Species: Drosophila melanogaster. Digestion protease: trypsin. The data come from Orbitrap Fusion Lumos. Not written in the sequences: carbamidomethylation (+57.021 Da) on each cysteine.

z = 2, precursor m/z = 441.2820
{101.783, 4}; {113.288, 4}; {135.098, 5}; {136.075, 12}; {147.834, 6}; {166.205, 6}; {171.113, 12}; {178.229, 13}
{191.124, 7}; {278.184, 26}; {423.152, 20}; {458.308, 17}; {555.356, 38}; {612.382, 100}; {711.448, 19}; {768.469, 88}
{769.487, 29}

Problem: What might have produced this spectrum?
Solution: IGVGPGILR
Estimated probability: 0.99

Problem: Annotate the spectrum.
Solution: 612.382 is y6; 768.469 is y8; 555.356 is y5; 278.184 is y5++; 711.448 is y7; 458.308 is y4; 171.113 is b2

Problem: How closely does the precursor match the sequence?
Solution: Theoretical m/z 441.2820; mass error 0.0 ppm.

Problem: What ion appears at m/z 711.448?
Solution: m/z 711.448 is assigned as y7, that is, the last 7 residues (VGPGILR), charge 1+.